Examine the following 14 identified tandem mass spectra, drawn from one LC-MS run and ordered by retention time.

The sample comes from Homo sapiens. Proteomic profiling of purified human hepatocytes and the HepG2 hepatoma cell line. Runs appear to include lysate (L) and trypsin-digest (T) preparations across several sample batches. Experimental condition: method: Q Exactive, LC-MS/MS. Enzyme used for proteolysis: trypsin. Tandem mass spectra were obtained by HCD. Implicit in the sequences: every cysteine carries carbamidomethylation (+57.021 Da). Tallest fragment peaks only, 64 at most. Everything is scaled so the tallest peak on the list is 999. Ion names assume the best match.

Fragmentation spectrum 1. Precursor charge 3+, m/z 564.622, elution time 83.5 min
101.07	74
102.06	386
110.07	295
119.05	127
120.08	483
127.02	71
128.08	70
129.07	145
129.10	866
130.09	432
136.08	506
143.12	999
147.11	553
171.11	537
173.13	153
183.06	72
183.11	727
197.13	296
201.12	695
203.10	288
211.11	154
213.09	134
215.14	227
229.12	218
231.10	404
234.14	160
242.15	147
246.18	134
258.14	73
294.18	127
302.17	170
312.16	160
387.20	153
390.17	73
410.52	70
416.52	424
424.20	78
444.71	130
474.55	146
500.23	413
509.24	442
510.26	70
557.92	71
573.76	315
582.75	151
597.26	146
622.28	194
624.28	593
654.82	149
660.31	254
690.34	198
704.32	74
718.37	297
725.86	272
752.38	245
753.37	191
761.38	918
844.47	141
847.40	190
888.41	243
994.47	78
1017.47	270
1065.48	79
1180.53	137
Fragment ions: 147.11: y1+ +K, 302.17: y5++, 718.37: y6+ +N[Deamidated], 847.40: y7+ +E, 424.20: y7++, 994.47: y8+ +F, 1180.53: y10+ +DA, 654.82: y11++ +K, 690.34: y12++ +A, 725.86: y13++ +A, 761.38: y14++ +A, 171.11: b2+ +AV, 242.15: b3+ +A, 129.10: y1-H2O+, 130.09: y1-NH3+, 752.38: y14-H2O++, 143.12: a2+, 102.06: Imm-E, 120.08: Imm-F
Leading candidate: AVAAAKDAFEN[Deamidated]GRWGK, secure, 99%
Matched intensity: 42%

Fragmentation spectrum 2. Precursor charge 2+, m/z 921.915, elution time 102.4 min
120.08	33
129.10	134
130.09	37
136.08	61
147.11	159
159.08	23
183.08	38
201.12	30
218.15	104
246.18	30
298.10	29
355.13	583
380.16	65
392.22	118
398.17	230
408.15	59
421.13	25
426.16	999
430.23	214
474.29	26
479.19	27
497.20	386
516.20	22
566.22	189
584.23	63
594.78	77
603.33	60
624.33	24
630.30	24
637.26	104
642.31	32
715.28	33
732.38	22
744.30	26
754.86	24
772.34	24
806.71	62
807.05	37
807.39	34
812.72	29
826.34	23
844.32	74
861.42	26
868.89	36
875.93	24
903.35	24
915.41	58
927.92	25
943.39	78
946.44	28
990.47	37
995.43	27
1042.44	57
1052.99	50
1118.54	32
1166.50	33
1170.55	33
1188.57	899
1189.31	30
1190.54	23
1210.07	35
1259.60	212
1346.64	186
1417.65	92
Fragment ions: 147.11: y1+ +K, 246.18: y2+ +V, 474.29: y4+ +EV, 603.33: y5+ +E, 732.38: y6+ +E, 861.42: y7+ +E, 990.47: y8+ +E, 1188.57: y10+ +PT, 594.78: y10++, 1259.60: y11+ +A, 630.30: y11++, 1346.64: y12+ +S, 183.08: b2+ +[Gln->pyro-Glu]-QA, 298.10: b3+ +D, 355.13: b4+ +G, 426.16: b5+ +A, 497.20: b6+ +A, 584.23: b7+ +S, 129.10: y1-H2O+, 130.09: y1-NH3+, 1170.55: y10-H2O+, 408.15: b5-H2O+, 479.19: b6-H2O+, 566.22: b7-H2O+, 637.26: b8-H2O+, 398.17: a5+, 159.08: int(AS), 715.28: int(PTEEEE)
Leading candidate: [Gln->pyro-Glu]-QADGAASAPTEEEEEVVK, secure, 99%
Matched intensity: 73%

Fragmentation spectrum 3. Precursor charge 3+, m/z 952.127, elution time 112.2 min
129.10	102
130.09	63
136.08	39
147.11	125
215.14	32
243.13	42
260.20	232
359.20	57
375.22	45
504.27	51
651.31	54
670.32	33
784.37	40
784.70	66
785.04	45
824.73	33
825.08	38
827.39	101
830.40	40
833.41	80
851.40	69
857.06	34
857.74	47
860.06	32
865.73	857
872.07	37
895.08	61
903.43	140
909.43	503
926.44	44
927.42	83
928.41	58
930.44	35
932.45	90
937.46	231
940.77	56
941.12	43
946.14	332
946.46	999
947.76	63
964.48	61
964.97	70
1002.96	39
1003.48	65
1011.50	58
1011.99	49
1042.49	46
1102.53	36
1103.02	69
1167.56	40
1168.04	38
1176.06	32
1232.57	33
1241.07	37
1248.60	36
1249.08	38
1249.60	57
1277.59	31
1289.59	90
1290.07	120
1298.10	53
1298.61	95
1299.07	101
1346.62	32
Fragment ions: 147.11: y1+ +K, 260.20: y2+ +L, 375.22: y3+ +D, 504.27: y4+ +E, 964.48: y15++, 1102.53: y17++ +FE, 1248.60: y19++ +YE, 359.20: b3+ +TTR, 651.31: b5+ +YE, 927.42: b7+ +FE, 670.32: b10++ +QQR, 1176.06: b18++, 1298.10: b20++ +ED, 129.10: y1-H2O+, 130.09: y1-NH3+, 1002.96: b15-NH3++, 1103.02: b17-NH3++, 1167.56: b18-NH3++, 1289.59: b20-NH3++, 946.14: parent-H2O+++, 946.46: parent-NH3+++, 136.08: Imm-Y, 1298.61: b20++ M+1
Leading candidate: TTRYEFEQQRYRYAELSEEDLK, probable, 90%
Matched intensity: 43%

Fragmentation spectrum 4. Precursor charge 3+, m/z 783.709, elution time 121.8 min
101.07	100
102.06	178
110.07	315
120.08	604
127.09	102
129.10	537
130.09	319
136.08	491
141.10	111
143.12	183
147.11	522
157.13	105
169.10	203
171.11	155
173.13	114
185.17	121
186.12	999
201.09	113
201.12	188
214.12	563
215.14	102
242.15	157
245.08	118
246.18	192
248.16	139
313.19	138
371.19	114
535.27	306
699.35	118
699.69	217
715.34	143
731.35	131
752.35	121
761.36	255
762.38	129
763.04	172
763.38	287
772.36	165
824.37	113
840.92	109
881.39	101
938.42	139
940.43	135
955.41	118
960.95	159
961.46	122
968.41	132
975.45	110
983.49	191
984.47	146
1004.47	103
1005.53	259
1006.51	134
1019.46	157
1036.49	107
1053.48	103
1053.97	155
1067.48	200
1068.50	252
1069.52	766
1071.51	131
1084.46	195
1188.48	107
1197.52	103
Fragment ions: 147.11: y1+ +K, 248.16: y2+ +T, 772.36: y6+, 1069.52: y9+ +PSL, 535.27: y9++, 975.45: y17++, 1068.50: y19++ +VS, 214.12: b2+ +NV, 313.19: b3+ +V, 129.10: y1-H2O+, 130.09: y1-NH3+, 1005.53: y9-CH4SO+, 938.42: y16-NH3++, 186.12: a2+, 762.38: parent-CH4SO+++, 173.13: int(SL-CO), 201.12: int(SL), 102.06: Imm-E, 120.08: Imm-F, 136.08: Imm-Y
Leading candidate: NVVSGKTSACFEPSLDYM[Oxidation]VTK, probable, 90%
Matched intensity: 52%

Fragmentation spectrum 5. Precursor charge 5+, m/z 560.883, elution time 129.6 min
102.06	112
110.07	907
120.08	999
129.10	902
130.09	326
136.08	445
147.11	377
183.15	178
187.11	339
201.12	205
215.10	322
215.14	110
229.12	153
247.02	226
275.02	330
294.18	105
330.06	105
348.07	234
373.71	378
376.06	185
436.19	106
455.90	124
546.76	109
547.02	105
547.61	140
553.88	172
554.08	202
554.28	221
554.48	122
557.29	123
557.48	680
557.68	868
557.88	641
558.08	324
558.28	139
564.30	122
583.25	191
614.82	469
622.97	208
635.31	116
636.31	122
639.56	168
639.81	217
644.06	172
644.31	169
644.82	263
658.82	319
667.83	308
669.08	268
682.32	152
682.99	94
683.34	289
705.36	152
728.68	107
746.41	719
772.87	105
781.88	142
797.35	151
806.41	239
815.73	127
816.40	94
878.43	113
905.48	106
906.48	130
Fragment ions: 147.11: y1+ +K, 294.18: y2+ +F, 564.30: y9++, 614.82: y10++ +T, 683.34: y11++ +H, 455.90: y11+++, 547.61: y14+++ +GAF, 878.43: y15++ +D, 682.99: y17+++ +YQ, 728.68: y18+++ +H, 644.82: b11++, 129.10: y1-H2O+, 130.09: y1-NH3+, 636.31: b11-NH3++, 557.48: parent-NH3^5, 102.06: Imm-E, 110.07: Imm-H, 120.08: Imm-F, 136.08: Imm-Y, 557.68: parent-NH3^5 M+1, 557.88: parent-NH3^5 M+2, 558.08: parent-NH3^5 M+3
Leading candidate: KVELFHYQDGAFHTEYNRAVTFK, probable, 90%
Matched intensity: 51%

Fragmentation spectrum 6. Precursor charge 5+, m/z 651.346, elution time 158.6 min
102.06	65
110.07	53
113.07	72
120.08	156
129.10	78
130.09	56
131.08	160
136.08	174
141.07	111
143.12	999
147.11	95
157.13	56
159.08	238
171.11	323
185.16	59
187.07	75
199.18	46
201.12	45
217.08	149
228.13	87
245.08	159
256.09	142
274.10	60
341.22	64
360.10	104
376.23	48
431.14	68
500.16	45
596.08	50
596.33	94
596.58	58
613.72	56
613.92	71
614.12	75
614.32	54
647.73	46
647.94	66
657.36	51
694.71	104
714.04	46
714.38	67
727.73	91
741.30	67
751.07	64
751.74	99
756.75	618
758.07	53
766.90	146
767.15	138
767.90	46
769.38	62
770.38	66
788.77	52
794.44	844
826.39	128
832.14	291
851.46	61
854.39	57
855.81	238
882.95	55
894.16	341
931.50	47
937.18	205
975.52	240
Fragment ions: 147.11: y1+ +K, 376.23: y6++, 694.71: y17+++, 727.73: y18+++ +V, 756.75: y19+++ +S, 794.44: y20+++ +I, 832.14: y21+++ +I, 855.81: y22+++ +A, 894.16: y23+++ +D, 937.18: y24+++ +E, 975.52: y25+++ +D, 171.11: b2+ +GL, 228.13: b3+ +G, 129.10: y1-H2O+, 130.09: y1-NH3+, 741.30: b8-H2O+, 854.39: b9-H2O+, 143.12: a2+, 647.94: parent-NH3^5, 131.08: int(GT-CO), 141.07: int(GT-H2O), 159.08: int(GT), 187.07: int(DA), 201.12: int(IS), 217.08: int(TD), 245.08: int(DE), 256.09: int(GTD-H2O), 274.10: int(GTD), 360.10: int(DED), 431.14: int(DEDA), 102.06: Imm-E, 136.08: Imm-Y
Leading candidate: GLGTDEDAIISVLAYRNTAQRQEIRTAYK, probable, 90%
Matched intensity: 74%

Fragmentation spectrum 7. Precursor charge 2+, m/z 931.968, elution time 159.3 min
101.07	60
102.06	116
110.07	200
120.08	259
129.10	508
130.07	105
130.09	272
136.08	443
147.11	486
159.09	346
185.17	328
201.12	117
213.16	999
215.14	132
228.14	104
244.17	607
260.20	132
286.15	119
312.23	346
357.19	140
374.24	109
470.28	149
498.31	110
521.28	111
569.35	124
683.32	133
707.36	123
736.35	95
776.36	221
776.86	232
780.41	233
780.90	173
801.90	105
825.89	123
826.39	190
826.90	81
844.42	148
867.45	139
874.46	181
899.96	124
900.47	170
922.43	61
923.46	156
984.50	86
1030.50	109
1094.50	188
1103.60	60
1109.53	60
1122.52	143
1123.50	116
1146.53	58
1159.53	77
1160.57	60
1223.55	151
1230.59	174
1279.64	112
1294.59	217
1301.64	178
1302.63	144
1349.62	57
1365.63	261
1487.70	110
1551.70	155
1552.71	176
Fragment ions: 147.11: y1+ +K, 260.20: y2+ +I, 374.24: y3+ +N, 521.28: y4+ +M[Oxidation], 707.36: y5+ +W, 844.42: y6+ +H, 1094.50: y8+ +YS, 1223.55: y9+ +E, 1294.59: y10+ +A, 1365.63: y11+ +A, 683.32: y11++, 1551.70: y12+ +W, 776.36: y12++, 825.89: y13++ +V, 213.16: b2+ +VL, 312.23: b3+ +V, 498.31: b4+ +W, 569.35: b5+ +A, 129.10: y1-H2O+, 130.09: y1-NH3+, 867.45: y7-CH4SO+, 1230.59: y10-CH4SO+, 736.35: b12-H2O++, 185.17: a2+, 923.46: parent-NH3++, 228.14: int(NI), 286.15: int(VW), 357.19: int(VWA), 470.28: int(LVWA), 102.06: Imm-E, 110.07: Imm-H, 136.08: Imm-Y, 159.09: Imm-W, 776.86: y12++ M+1, 826.39: y13++ M+1, 1552.71: y12+ M+1
Leading candidate: VLVWAAEYSHWM[Oxidation]NIK, secure, 99%
Matched intensity: 68%

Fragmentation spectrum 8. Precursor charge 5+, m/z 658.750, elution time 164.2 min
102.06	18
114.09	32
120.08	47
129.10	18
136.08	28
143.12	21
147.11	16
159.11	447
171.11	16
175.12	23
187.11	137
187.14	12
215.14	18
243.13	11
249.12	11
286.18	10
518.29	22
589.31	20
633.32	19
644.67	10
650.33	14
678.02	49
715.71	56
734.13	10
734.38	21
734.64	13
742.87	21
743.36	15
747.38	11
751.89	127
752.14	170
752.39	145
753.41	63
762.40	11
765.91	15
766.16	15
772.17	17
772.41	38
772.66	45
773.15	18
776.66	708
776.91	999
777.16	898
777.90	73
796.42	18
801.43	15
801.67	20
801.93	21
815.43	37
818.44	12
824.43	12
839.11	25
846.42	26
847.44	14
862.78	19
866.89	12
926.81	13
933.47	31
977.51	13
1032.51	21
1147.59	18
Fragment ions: 175.12: y1+ +R, 518.29: y4+ +LTE, 633.32: y5+ +D, 678.02: y17+++, 715.71: y18+++ +I, 753.41: y19+++ +L, 796.42: y20+++ +E, 815.43: y21+++ +G, 839.11: y22+++ +A, 187.11: b2+ +SV, 286.18: b3+ +V, 1032.51: b10+, 159.11: a2+, 102.06: Imm-E, 120.08: Imm-F
Leading candidate: SVVARFDAGELITQRELVSRQVSDDLTER, probable, 90%
Matched intensity: 21%

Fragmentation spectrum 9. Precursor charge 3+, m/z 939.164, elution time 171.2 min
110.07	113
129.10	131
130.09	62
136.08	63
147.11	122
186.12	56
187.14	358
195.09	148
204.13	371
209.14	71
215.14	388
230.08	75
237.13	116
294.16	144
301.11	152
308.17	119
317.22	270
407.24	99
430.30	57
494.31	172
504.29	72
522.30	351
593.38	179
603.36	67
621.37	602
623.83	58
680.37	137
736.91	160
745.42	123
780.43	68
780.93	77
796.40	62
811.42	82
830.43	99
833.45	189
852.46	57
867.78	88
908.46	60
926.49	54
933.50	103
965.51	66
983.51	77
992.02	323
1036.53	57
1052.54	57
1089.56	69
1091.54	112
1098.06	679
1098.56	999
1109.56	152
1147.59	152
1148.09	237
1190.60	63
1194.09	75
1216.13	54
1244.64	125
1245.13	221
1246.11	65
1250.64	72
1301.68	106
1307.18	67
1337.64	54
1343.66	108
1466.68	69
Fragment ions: 147.11: y1+ +K, 204.13: y2+ +G, 317.22: y3+ +L, 430.30: y4+ +L, 745.42: y8+, 965.51: y10+ +GY, 1052.54: y11+ +S, 1109.56: y12+ +G, 1343.66: y14+ +SF, 992.02: y19++, 1098.06: y21++ +PD, 1147.59: y22++ +V, 1216.13: y23++ +H, 1244.64: y24++ +G, 867.78: y25+++ +I, 215.14: b2+ +TL, 522.30: b5+ +IGH, 621.37: b6+ +V, 833.45: b8+ +PD, 623.83: b11++ +QRE, 680.37: b12++ +I, 736.91: b13++ +I, 780.43: b14++ +S, 129.10: y1-H2O+, 130.09: y1-NH3+, 186.12: y2-H2O+, 983.51: y19-NH3++, 504.29: b5-H2O+, 603.36: b6-H2O+, 187.14: a2+, 494.31: a5+, 593.38: a6+, 195.09: int(GH), 209.14: int(HV-CO), 237.13: int(HV), 294.16: int(GHV), 308.17: int(IGH), 407.24: int(IGHV), 110.07: Imm-H, 136.08: Imm-Y, 780.93: b14++ M+1, 1098.56: y21++ M+1, 1148.09: y22++ M+1, 1245.13: y24++ M+1
Leading candidate: TLIGHVPDQREIISFGSGYGGNSLLGK, secure, 99%
Matched intensity: 84%

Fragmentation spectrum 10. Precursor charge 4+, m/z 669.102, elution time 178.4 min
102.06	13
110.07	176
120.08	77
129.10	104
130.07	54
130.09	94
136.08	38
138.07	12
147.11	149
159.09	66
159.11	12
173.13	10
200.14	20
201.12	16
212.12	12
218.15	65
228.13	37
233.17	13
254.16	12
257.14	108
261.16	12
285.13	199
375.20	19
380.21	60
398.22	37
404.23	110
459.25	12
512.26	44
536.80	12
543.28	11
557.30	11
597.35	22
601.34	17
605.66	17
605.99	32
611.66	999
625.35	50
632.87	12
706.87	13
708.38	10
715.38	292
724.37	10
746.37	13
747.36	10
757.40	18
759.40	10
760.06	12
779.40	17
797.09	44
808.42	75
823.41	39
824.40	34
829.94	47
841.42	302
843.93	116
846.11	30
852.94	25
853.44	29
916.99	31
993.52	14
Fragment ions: 147.11: y1+ +K, 218.15: y2+ +A, 404.23: y3+ +W, 459.25: y7++, 916.99: y15++, 611.66: y15+++, 759.40: y19+++, 797.09: y20+++ +L, 846.11: y21+++ +F, 285.13: b2+ +HF, 398.22: b3+ +L, 512.26: b4+ +N, 625.35: b5+ +I, 841.42: b7+ +TD, 757.40: b19+++, 129.10: y1-H2O+, 130.09: y1-NH3+, 200.14: y2-H2O+, 201.12: y2-NH3+, 380.21: b3-H2O+, 708.38: b6-H2O+, 823.41: b7-H2O+, 257.14: a2+, 597.35: a5+, 228.13: int(LN), 233.17: int(FL-CO), 254.16: int(PR), 261.16: int(FL), 375.20: int(FLN), 102.06: Imm-E, 110.07: Imm-H, 120.08: Imm-F, 159.09: Imm-W
Leading candidate: HFLNITDPRTVFVSERELDWAK, probable, 90%
Matched intensity: 76%

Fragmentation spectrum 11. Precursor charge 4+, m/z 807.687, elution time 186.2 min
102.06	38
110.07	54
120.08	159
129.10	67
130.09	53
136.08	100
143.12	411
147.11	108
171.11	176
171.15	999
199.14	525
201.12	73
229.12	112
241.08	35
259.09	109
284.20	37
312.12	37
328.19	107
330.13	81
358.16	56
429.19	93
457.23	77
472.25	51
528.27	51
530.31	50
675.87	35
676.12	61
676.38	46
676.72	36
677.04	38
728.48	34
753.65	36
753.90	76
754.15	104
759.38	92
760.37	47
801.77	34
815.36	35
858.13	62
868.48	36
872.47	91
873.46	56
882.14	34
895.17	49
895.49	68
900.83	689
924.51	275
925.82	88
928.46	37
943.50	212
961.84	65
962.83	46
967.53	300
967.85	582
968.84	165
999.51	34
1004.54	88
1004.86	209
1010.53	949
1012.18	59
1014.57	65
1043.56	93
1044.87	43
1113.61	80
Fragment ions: 147.11: y1+ +K, 728.48: y7+, 1014.57: y19++, 801.77: y22+++ +FLD, 868.48: y24+++ +SI, 900.83: y25+++ +P, 924.51: y26+++ +A, 967.53: y27+++ +E, 1010.53: y28+++ +E, 1043.56: y29+++ +V, 199.14: b2+ +VV, 328.19: b3+ +E, 457.23: b4+ +E, 528.27: b5+ +A, 129.10: y1-H2O+, 130.09: y1-NH3+, 999.51: b18-H2O++, 171.15: a2+, 143.12: int(AV-CO), 171.11: int(AV), 201.12: int(SI), 229.12: int(VE), 241.08: int(EE-H2O), 259.09: int(EE), 284.20: int(VAL), 312.12: int(EEA-H2O), 330.13: int(EEA), 358.16: int(VEE), 102.06: Imm-E, 120.08: Imm-F
Leading candidate: VVEEAPSIFLDAETRRAMGEQAVALARAVK, probable, 90%
Matched intensity: 66%

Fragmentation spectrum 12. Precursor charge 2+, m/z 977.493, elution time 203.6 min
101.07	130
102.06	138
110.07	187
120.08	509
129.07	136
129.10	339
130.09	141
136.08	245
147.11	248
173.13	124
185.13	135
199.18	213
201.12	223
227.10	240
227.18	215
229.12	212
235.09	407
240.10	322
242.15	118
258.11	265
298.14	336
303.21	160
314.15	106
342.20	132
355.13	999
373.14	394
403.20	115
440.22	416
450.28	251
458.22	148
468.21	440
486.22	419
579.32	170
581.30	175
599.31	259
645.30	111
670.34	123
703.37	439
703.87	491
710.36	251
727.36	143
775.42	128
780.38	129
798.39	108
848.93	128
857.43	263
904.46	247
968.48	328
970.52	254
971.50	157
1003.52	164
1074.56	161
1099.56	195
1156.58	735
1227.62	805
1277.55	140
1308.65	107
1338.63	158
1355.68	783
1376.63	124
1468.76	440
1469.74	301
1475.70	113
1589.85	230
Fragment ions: 147.11: y1+ +K, 303.21: y2+ +R, 450.28: y3+ +F, 579.32: y4+ +E, 710.36: y5+ +M, 857.43: y6+ +F, 970.52: y7+ +L, 1099.56: y8+ +E, 1156.58: y9+ +G, 1227.62: y10+ +A, 1355.68: y11+ +Q, 1468.76: y12+ +L, 848.93: y14++ +DL, 258.11: b2+ +EQ, 373.14: b3+ +D, 486.22: b4+ +L, 599.31: b5+ +L, 727.36: b6+ +Q, 798.39: b7+ +A, 129.10: y1-H2O+, 130.09: y1-NH3+, 1338.63: y11-NH3+, 904.46: y15-NH3++, 240.10: b2-H2O+, 355.13: b3-H2O+, 468.21: b4-H2O+, 581.30: b5-H2O+, 780.38: b7-H2O+, 102.06: a1+, 458.22: a4+, 968.48: parent-H2O++, 129.07: int(AG), 199.18: int(LL-CO), 201.12: int(DL-CO), 227.18: int(LL), 229.12: int(DL), 242.15: int(LQ), 342.20: int(DLL), 101.07: Imm-Q, 120.08: Imm-F
Leading candidate: EQDLLQAGELFMEFRK, secure, 99%
Matched intensity: 70%

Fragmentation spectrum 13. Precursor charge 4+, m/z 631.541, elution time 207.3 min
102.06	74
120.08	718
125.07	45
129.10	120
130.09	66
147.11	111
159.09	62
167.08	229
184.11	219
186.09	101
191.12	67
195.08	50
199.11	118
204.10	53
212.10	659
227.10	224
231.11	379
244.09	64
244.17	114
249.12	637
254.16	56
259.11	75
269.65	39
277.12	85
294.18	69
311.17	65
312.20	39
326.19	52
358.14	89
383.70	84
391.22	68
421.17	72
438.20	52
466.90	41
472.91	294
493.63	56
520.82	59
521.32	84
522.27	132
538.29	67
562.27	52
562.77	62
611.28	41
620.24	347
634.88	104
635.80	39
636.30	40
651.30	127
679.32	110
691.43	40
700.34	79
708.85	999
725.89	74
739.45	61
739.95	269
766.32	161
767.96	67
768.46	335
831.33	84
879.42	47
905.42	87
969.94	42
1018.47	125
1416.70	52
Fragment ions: 147.11: y1+ +K, 294.18: y2+ +F, 522.27: y5+ +GGN, 879.42: y8+ +LDE, 1416.70: y12+, 708.85: y12++, 472.91: y12+++, 905.42: y15++ +MFD, 969.94: y16++ +E, 1018.47: y17++ +P, 679.32: y17+++, 277.12: b2+ +EF, 129.10: y1-H2O+, 130.09: y1-NH3+, 700.34: y12-NH3++, 259.11: b2-H2O+, 102.06: a1+, 249.12: a2+, 184.11: int(PN-CO), 199.11: int(PE-CO), 212.10: int(PN), 227.10: int(PE), 244.09: int(EGG), 254.16: int(PR), 358.14: int(PEM), 391.22: int(PRH), 438.20: int(PNPE), 538.29: int(PRHF), 620.24: int(PEMFD), 120.08: Imm-F
Leading candidate: EFPNPEMFDPRHFLDEGGNFK, secure, 99%
Matched intensity: 64%

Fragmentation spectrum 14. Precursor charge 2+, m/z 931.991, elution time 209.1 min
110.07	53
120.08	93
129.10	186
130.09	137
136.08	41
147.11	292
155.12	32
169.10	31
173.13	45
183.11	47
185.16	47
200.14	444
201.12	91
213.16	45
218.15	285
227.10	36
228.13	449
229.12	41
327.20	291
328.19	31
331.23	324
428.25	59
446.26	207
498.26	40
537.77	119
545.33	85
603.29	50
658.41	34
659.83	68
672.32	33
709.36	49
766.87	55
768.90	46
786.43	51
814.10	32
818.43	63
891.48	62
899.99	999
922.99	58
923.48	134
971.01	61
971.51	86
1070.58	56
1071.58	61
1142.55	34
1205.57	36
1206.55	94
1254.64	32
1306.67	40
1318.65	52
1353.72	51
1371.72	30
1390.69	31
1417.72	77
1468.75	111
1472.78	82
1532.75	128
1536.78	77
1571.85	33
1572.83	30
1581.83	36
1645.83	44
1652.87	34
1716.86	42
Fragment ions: 147.11: y1+ +K, 218.15: y2+ +A, 331.23: y3+ +L, 446.26: y4+ +D, 545.33: y5+ +V, 658.41: y6+ +L, 1536.78: y13+, 768.90: y13++, 818.43: y14++ +V, 228.13: b2+ +NL, 327.20: b3+ +V, 428.25: b4+ +T, 672.32: b6+ +ED, 537.77: b9++ +VM[Oxidation]R, 1205.57: b10+ +M, 603.29: b10++, 1318.65: b11+ +L, 659.83: b11++, 1417.72: b12+ +V, 709.36: b12++, 1532.75: b13+ +D, 766.87: b13++, 1645.83: b14+ +L, 1716.86: b15+ +A, 129.10: y1-H2O+, 130.09: y1-NH3+, 201.12: y2-NH3+, 1371.72: y12-CH4SO+, 1472.78: y13-CH4SO+, 1571.85: y14-CH4SO+, 786.43: y14-CH4SO++, 1353.72: b12-CH4SO+, 1468.75: b13-CH4SO+, 1581.83: b14-CH4SO+, 1652.87: b15-CH4SO+, 200.14: a2+, 899.99: parent-CH4SO++, 922.99: parent-H2O++, 923.48: parent-NH3++, 185.16: int(LV-CO), 213.16: int(LV), 229.12: int(DL), 328.19: int(LVD)
Leading candidate: NLVTEDVM[Oxidation]RMLVDLAK, probable, 85% or NLVTEDVMRM[Oxidation]LVDLAK, outside chance, 10%
Too few site-determining ions to place the modification firmly.
Matched intensity: 84%